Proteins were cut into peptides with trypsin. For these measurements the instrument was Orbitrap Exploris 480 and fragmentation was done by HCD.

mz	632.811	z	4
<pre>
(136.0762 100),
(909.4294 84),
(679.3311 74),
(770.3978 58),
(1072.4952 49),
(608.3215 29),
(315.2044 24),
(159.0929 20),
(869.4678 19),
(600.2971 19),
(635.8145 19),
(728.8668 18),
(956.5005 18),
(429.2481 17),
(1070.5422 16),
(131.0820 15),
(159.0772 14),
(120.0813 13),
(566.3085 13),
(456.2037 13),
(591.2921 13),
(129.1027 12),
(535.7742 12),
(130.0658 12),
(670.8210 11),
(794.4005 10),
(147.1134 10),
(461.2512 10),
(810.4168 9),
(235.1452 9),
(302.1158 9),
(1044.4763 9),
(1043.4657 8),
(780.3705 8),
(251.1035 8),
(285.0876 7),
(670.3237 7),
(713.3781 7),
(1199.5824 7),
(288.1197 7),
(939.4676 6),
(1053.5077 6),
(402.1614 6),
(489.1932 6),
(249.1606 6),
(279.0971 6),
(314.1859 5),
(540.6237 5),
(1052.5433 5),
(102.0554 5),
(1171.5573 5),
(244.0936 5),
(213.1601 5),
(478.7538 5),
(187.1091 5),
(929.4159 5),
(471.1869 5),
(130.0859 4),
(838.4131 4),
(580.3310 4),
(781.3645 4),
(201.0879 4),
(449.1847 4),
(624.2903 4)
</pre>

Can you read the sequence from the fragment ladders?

Precursor m/z = 632.811, charge = 4+, neutral mass = 2527.215 Da.

The y series goes from the C-terminus, and its starting value is water plus a proton (19.018):
y1 147.1134: +128.0956 = K
y3 315.2044: +168.0910 = a gap, perhaps A + P
y4 429.2481: +114.0437 = N
y5 566.3085: +137.0604 = H
y6 713.3781: +147.0696 = F
y7 770.3978: +57.0197 = G
y8 869.4678: +99.0700 = V
y9 956.5005: +87.0327 = S
y10 1070.5422: +114.0417 = N
y11 1199.5824: +129.0402 = E
What remains between the final y ion and the whole peptide (MH+)? 1328.64 = a gap, left open

Start at 1.007 (a proton) and follow the b series from the N-terminus:
b ion 314.1859: +313.1786 = a gap, left open
b ion 461.2512: +147.0653 = F
b ion 608.3215: +147.0703 = F
b ion 794.4005: +186.0790 = W
b ion 909.4294: +115.0289 = D
b ion 1072.4952: +163.0658 = Y
b ion 1171.5573: +99.0621 = V

Across the two ladders, b 1171.5573 to the complement of y 1199.5824: 158.09 = a gap, left open

That gives <313.1786>FFWDYV<158.09>ENSVGFHN<168.0910>K; these steps do not settle the rest.

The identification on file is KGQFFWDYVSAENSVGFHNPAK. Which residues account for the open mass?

- KGQ: calculated 313.175, observed 313.1786
- SA: calculated 158.069, observed 158.09
- PA: calculated 168.090, observed 168.0910
Its calculated mass is 2527.192 Da, and the precursor gives 2527.215.

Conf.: confident
Peaks accounted for:
ion	m/z
immonium E	102.0554
immonium F	120.0813
y1-H2O	129.1027
y1-NH3	130.0859
int(SA-CO)	131.0820
immonium Y	136.0762
y1	147.1134
int(SA)	159.0772
immonium W	159.0929
int(VS)	187.1091
int(AE)	201.0879
int(EN)	244.0936
int(DY-CO)	251.1035
int(DY)	279.0971
int(SAE)	288.1197
int(WD)	302.1158
b3	314.1859
y3	315.2044
int(SAEN)	402.1614
y4	429.2481
int(FWD)	449.1847
int(GFHN)	456.2037
b4	461.2512
y9++	478.7538
y10++	535.7742
y5	566.3085
a5	580.3310
b5-NH3	591.2921
y11++	600.2971
b5	608.3215
y12++	635.8145
y13-H2O++	670.3237
y13-NH3++	670.8210
y13++	679.3311
y6	713.3781
y14++	728.8668
y7	770.3978
b6	794.4005
y8	869.4678
b7	909.4294
y9-NH3	939.4676
y9	956.5005
y10-NH3	1053.5077
y10	1070.5422
b8	1072.4952
b9	1171.5573
y11	1199.5824